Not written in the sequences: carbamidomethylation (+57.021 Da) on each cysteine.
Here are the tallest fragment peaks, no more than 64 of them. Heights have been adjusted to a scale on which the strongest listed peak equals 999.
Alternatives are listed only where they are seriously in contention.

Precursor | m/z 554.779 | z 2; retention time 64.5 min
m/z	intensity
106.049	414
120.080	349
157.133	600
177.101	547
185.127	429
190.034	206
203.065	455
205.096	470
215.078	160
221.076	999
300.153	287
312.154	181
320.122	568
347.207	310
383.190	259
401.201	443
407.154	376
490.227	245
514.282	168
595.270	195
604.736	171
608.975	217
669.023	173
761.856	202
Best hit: ALDTLGLGFDS (99%)
Elemental formula: C49H77N11O18
Intensity explained: 78%
Measured neutral mass: 1107.543 Da
Order not shown by the fragments: A1-L2, G6-F9
Annotated peaks:
106.049	414	y1
120.080	349	immonium F
157.133	600	a2
177.101	547	internal GF-CO
185.127	429	b2
190.034	206	n/a
203.065	455	y2-H2O
205.096	470	internal GF
215.078	160	n/a
221.076	999	y2
300.153	287	b3
312.154	181	n/a
320.122	568	internal GFD
347.207	310	n/a
383.190	259	b4-H2O
401.201	443	b4
407.154	376	y4-H2O
490.227	245	n/a
514.282	168	b5
595.270	195	y6
604.736	171	n/a
608.975	217	n/a
669.023	173	n/a
761.856	202	n/a

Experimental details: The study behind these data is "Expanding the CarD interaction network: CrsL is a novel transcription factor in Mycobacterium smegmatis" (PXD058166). Origin (species): Mycolicibacterium smegmatis. Experimental condition: material: cells; genotype: CarD-FLAG; treatment: anhydrotetracycline induction; dose: 1 ng/mL anhydrotetracycline; time: stationary phase (24 h); medium: Middlebrook 7H9 with 0.2% glycerol and 0.05% Tween 80; extract: anti-FLAG immunoprecipitation eluate. Proteolysis was carried out with trypsin. Fragmentation was carried out by HCD, with Orbitrap Fusion Lumos as the instrument.